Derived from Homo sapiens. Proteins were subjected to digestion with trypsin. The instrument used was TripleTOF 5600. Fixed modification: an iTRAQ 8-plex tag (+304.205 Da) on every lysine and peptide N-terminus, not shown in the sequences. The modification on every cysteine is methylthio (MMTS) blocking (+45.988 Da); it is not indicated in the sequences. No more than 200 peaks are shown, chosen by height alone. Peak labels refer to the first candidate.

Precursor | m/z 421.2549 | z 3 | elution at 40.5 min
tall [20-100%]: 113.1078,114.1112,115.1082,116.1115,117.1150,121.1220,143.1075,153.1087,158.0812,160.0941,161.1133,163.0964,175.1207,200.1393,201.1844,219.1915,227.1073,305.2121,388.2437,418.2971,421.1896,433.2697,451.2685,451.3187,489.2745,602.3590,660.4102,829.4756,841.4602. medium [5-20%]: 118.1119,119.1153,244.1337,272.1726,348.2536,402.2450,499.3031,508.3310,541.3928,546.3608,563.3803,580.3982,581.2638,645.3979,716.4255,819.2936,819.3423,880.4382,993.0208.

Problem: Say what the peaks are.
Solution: 113.11 = reporter ion | 114.11 = reporter ion | 115.11 = reporter ion | 116.11 = reporter ion | 117.12 = reporter ion | 118.11 = reporter ion | 119.12 = reporter ion | 121.12 = reporter ion | 175.12 = y1+ | 305.21 = tag ion | 402.25 = y3+ | 433.27 = b1+ | 489.27 = y4+ | 546.36 = b2+ | 602.36 = y5+ | 660.41 = b3+ | 829.48 = y7+

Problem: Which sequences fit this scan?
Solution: QINLSNIR
Certainty: near certain, 99%

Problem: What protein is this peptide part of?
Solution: Staphylococcal nuclease domain-containing protein 1 (SND1, Q7KZF4), residues 48 to 55.

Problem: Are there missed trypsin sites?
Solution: None were missed.